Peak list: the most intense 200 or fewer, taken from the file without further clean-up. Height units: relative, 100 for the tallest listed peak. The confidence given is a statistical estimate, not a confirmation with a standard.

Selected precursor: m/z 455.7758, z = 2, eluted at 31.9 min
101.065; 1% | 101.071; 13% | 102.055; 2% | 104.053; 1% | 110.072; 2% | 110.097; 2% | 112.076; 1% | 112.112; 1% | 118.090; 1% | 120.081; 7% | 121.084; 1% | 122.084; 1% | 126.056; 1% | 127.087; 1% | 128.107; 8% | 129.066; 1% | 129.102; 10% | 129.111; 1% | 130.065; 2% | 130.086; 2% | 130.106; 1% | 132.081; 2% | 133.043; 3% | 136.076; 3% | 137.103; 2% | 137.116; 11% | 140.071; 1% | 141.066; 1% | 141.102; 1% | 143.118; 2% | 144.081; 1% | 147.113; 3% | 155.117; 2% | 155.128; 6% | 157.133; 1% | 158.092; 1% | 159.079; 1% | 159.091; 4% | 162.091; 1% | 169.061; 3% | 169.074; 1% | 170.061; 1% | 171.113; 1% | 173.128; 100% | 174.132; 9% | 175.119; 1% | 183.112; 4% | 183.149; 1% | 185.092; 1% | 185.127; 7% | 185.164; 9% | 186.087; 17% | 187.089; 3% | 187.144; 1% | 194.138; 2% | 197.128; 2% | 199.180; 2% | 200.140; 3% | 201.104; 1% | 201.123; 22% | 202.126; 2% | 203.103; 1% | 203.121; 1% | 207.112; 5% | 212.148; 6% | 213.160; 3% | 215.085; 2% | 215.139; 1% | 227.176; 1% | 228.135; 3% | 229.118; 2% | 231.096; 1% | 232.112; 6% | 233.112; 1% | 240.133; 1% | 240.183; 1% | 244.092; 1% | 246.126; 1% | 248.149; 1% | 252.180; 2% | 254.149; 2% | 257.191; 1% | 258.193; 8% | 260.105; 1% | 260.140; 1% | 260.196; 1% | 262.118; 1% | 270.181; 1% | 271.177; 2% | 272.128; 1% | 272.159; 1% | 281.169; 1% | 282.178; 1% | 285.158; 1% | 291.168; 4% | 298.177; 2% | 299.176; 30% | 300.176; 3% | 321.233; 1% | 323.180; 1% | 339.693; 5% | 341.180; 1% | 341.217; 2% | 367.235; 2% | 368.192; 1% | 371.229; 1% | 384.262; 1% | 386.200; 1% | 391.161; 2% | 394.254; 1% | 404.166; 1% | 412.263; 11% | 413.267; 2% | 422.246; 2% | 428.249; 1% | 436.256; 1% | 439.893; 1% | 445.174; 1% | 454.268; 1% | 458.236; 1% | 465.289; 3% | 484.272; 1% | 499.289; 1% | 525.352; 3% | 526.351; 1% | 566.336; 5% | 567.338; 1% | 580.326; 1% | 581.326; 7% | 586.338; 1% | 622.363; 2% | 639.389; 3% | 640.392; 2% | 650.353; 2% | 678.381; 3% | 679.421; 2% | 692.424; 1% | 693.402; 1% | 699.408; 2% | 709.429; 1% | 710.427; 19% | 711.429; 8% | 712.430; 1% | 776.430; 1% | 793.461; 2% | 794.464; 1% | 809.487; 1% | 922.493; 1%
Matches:
1. TVANLLSGK(+8) - confident, 99%
Mods: a heavy SILAC label on K9; Formula: C33[13C]6H71N9[15N]2O13; Calculated monoisotopic mass: 909.5375 Da; Bonds covered: 8 of 8; Protein's organism: Homo sapiens; Observed mass: 909.537 Da; Order not fixed by the main ion series: none
Fragment annotation:
137.116 y1-H2O
143.118 internal VA-CO
155.128 y1
158.092 internal AN-CO
171.113 internal VA
173.128 a2
174.132 a2+i
183.112 b2-H2O
186.087 internal AN
187.089 internal AN+i
194.138 y2-H2O
199.180 internal LL-CO
200.140 internal NL-CO
201.123 b2
202.126 b2+i
212.148 y2
227.176 internal LL
228.135 internal NL
254.149 b3-H2O
272.159 b3
281.169 y3-H2O
285.158 internal VAN
299.176 y3
341.217 internal NLL
368.192 b4-H2O
371.229 internal LLSG
386.200 b4
394.254 y4-H2O
412.263 y4
413.267 y4+i
428.249 internal NLLS
499.289 b5
525.352 y5
526.351 y5+i
622.363 y6-NH3
639.389 y6
640.392 y6+i
692.424 y7-H2O
693.402 y7-NH3
699.408 b7
710.427 y7
711.429 y7+i
712.430 y7+2i
809.487 y8

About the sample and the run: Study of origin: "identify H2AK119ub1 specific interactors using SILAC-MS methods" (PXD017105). The origin of the sample is Homo sapiens. Experimental condition: strain: HEK293T; material: nuclear extract pull-down; extract: mononucleosome pull-down, in-gel digest; bait: H2AK119ub1 mononucleosome and unmodified H2A mononucleosome mixed. Digestion protease: trypsin. Instrument and fragmentation method: Q Exactive, HCD.